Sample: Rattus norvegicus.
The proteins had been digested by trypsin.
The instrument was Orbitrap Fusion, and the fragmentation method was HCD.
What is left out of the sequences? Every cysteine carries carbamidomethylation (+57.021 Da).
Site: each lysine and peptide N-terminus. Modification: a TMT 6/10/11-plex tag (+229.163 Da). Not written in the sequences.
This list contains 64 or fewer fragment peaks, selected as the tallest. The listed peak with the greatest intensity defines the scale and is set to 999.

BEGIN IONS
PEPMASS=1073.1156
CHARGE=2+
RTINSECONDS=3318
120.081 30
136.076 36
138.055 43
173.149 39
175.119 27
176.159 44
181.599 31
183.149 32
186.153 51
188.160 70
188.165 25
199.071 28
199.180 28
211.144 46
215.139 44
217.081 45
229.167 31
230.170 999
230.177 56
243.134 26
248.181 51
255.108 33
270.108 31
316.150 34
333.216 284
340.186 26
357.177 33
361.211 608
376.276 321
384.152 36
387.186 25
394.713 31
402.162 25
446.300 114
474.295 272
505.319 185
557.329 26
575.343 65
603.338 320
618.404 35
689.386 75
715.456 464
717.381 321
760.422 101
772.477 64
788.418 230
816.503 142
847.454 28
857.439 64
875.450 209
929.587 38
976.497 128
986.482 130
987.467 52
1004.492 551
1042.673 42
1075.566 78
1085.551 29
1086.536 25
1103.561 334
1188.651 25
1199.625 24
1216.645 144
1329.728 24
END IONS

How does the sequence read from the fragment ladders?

The neutral mass calculated from the precursor m/z 1073.1156 and charge 2+ is 2144.217 Da.

The y series goes from the C-terminus, and its starting value is water plus a proton (19.018):
y1 376.276: +357.258 = K(+229.16)
y2 505.319: +129.043 = E
y3 618.404: +113.085 = L/I
y4 715.456: +97.052 = P
y5 816.503: +101.047 = T
y6 929.587: +113.084 = L/I
y7 1042.673: +113.086 = L/I
Mass difference, last y ion to MH+: 1102.55 = an open gap

b series, reading in from the N-terminus, initial value a proton (1.007):
b1 361.211: +360.204 = M with the terminal +229.16
b2 474.295: +113.084 = L/I
b3 603.338: +129.043 = E
b4 717.381: +114.043 = N
b5 788.418: +71.037 = A
b6 875.450: +87.032 = S
b7 1004.492: +129.042 = E
b8 1103.561: +99.069 = V
b9 1216.645: +113.084 = L/I
b10 1329.728: +113.083 = L/I

The spectrum is assigned to MIENASEVLITPLEK, calculated mass 2144.217 Da. Note that the steps do not separate L from I.

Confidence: 99%
Matched peaks: 230.170 tag ion; 361.211 b1; 1004.492 b7; 715.456 y4; 1103.561 b8; 376.276 y1; 717.381 b4; 603.338 b3; 333.216 a1; 474.295 b2; 788.418 b5; 875.450 b6; 505.319 y2; 1216.645 b9; 816.503 y5; 986.482 b7-18; 976.497 a7; 446.300 a2; 760.422 a5; 1075.566 a8; 689.386 a4; 575.343 a3; 857.439 b6-18; 987.467 b7-17; 211.144 int. PL; 217.081 int. SE; 215.139 int. IT; 1042.673 y7; 929.587 y6; 618.404 y3; 316.150 int. SEV; 357.177 int. IEN; 183.149 int. PL-28; 1085.551 b8-18; 199.071 int. SE-18; 847.454 a6; 340.186 int. PLE; 243.134 int. IE; 402.162 int. ENAS; 1188.651 a9; 387.186 int. ASEV; 1086.536 b8-17; 1199.625 b9-17; 1329.728 b10